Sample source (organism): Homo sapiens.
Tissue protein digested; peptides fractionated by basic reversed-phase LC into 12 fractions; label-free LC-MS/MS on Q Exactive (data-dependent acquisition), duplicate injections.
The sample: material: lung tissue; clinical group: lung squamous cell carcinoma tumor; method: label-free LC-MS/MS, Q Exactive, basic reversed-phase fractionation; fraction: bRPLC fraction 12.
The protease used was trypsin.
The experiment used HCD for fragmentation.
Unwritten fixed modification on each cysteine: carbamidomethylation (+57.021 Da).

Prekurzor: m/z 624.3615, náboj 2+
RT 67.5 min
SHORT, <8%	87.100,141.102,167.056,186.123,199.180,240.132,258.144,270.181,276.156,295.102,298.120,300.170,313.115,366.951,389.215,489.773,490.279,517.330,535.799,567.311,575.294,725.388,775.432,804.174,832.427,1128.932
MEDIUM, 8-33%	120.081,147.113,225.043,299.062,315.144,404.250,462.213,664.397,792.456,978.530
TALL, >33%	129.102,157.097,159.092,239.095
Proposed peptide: (carb)-IIWQFIKEK
Est. probability: 99%
PTMs: carbamylation on the N-terminus | Molecular formula: C61H94N14O14 | Theoretical neutral mass: 1246.7074 Da | Error: +0.8 ppm | Matched intensity: 73% | Bond coverage: 8 of 8 | Taxon: Homo sapiens | Precursor neutral mass: 1246.708 Da | Residues the ladder does not order: none
Fragment matches: y1 147.11, y2 276.16, y3 404.25, y4 517.33, y5 664.40, y6 792.46, y7 978.53, y7^2 489.77, b1 157.10, b2 270.18, y2-H2O 258.14, y6-NH3 775.43, a1 129.10, int(IW) 300.17, int(WQ) 315.14, int(QFI) 389.22, int(WQF) 462.21, int(IWQF) 575.29, Imm-F 120.08, Imm-W 159.09